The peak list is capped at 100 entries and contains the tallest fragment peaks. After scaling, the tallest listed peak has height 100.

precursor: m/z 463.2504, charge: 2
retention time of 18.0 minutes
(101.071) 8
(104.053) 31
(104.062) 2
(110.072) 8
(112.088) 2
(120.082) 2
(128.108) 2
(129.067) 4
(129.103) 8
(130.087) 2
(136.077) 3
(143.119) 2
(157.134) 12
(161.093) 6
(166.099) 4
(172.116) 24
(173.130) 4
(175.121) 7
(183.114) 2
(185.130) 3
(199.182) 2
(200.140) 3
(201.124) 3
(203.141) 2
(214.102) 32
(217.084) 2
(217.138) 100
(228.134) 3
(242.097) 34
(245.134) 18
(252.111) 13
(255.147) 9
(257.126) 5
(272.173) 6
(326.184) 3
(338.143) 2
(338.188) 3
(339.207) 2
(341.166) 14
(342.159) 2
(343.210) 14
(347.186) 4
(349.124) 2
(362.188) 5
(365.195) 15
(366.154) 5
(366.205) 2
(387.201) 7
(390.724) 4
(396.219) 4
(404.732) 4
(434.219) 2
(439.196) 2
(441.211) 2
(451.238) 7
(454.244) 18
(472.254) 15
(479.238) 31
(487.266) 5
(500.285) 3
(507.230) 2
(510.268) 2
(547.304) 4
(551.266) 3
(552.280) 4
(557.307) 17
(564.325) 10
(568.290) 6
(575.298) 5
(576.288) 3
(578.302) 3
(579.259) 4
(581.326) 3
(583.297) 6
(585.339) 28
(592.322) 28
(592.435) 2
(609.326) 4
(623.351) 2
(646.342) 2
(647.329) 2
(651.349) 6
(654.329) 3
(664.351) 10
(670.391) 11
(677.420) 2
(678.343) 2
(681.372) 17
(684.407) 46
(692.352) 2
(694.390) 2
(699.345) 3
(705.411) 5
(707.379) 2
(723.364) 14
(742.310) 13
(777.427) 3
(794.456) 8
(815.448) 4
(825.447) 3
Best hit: MIINHNIA
P(correct): 0.99
Molecular formula: C40H68N12O11S
Precursor error: +1.2 ppm
Matched intensity: 36%
Bonds covered: 6 of 7
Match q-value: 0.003
Neutral mass: 924.486 Da
Termini: one end was not made by the enzyme
Residues the ladder does not order: I7-A8
Assignments: 104.053 imm. M | 110.072 imm. H | 185.130 y2-H2O | 203.141 y2 | 217.138 a2 | 245.134 b2 | 362.188 b6(2+) | 365.195 int(INH) | 366.154 int(NHN) | 454.244 y4 | 479.238 int(INHN) | 551.266 y5-NH3 | 568.290 y5 | 581.326 a5 | 609.326 b5 | 664.351 y6-NH3 | 681.372 y6 | 723.364 b6 | 777.427 y7-NH3 | 794.456 y7

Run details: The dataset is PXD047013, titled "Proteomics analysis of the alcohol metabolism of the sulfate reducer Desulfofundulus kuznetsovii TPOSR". The analysed material came from Desulfofundulus sp. TPOSR. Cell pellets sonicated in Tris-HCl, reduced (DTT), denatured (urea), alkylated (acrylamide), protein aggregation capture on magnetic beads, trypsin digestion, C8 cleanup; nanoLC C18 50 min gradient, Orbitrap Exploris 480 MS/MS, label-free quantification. The proteins had been digested by trypsin. These are HCD spectra acquired on Orbitrap Exploris 480.